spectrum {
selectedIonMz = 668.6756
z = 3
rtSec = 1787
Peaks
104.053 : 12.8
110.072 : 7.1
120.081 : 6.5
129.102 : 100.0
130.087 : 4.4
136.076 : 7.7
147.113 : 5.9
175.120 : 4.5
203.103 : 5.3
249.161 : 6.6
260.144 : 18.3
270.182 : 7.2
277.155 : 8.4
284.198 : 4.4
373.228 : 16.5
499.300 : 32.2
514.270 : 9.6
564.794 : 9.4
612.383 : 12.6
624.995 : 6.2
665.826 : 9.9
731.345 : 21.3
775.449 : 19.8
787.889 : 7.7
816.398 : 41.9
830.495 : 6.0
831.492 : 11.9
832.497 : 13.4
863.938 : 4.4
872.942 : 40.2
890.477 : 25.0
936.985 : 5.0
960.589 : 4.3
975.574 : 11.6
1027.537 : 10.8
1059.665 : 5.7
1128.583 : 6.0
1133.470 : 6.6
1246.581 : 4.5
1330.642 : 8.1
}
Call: MKIGIMSDTHDYLPNIR
Estimated probability: 99%
Other possibilities: none found
Modifications: none; Molecular formula: C87H142N24O26S2; Monoisotopic mass: 2002.9969 Da; Explained intensity: 65%; Backbone bonds with an ion: 13 of 16; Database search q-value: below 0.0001; Protein: Phosphoesterase (MMP0393, Q6M078); Protein positions: 1-17; Protein's organism: Methanococcus maripaludis
Fragment assignments: y14²⁺ 816.398, y15²⁺ 872.942, y4 499.300, y7 890.477, y12²⁺ 731.345, y6 775.449, b2 260.144, b3 373.228, imm. M 104.053, y5 612.383, y8 1027.537, y11²⁺ 665.826, y8²⁺ 514.270, y9²⁺ 564.794, internal YL 277.155, y11 1330.642, imm. Y 136.076, y13²⁺ 787.889, imm. H 110.072, internal YL-CO 249.161, y16³⁺ 624.995, y9 1128.583, y16²⁺ 936.985, y1 175.120, internal IGI 284.198, y15-H2O²⁺ 863.938

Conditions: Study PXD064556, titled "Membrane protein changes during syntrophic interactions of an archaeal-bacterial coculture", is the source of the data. Species listed for the study: Nitratidesulfovibrio vulgaris str. Hildenborough and Methanococcus maripaludis S2. Experimental condition: treatment: monoculture; material: whole cells; medium: CCMA medium, anaerobic, 37 °C; time: stationary phase. Protease: trypsin. Measured on Orbitrap Exploris 480 (HCD).